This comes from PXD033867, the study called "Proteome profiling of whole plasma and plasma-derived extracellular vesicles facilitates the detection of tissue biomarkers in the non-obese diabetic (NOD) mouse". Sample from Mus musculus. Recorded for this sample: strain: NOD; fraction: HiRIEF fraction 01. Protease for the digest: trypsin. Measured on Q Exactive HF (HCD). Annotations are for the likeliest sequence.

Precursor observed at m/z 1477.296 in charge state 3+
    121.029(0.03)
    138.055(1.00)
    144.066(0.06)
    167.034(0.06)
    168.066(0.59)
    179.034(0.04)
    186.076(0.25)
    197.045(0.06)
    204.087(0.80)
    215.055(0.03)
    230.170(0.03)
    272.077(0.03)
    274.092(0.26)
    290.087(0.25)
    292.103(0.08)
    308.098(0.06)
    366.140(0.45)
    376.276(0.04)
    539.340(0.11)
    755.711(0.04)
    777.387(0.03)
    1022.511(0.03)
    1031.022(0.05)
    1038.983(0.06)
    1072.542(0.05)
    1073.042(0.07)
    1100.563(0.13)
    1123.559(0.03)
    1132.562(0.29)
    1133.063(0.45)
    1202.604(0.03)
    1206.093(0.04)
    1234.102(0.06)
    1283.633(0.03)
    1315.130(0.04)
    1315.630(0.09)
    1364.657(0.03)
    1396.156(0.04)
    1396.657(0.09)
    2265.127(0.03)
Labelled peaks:
mz,ion
376.276,y1
539.340,y2
1072.542,b7
138.055,oxonium HexNAc fragment
144.066,oxonium HexNAc fragment
168.066,oxonium HexNAc-2H2O
186.076,oxonium HexNAc-H2O
204.087,oxonium HexNAc
274.092,oxonium NeuAc-H2O
290.087,oxonium NeuGc-H2O
292.103,oxonium NeuAc
308.098,oxonium NeuGc
366.140,oxonium HexHexNAc
1031.022,Y0++
1132.562,Y1++
1234.102,Y2++
1315.130,Y3++
1396.156,Y4++
230.170,cleaved tag
1133.063,Y1++ 13C
1315.630,Y3++ 13C
1396.657,Y4++ 13C
Proposed peptides:
1. (tmt)-LTEFTHN(HexNAc4Hex5Fuc1NeuAc1NeuGc1)STM(ox)DYK(tmt) via the M+2 peak - 0.90
Monoisotopic mass: 4426.8543 Da; Matched intensity: 87%; Bonds covered: 3 of 12; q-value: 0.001; Neutral mass: 4428.866 Da (M+2 peak); Order not fixed by the main ion series: L1-N7, S8-D11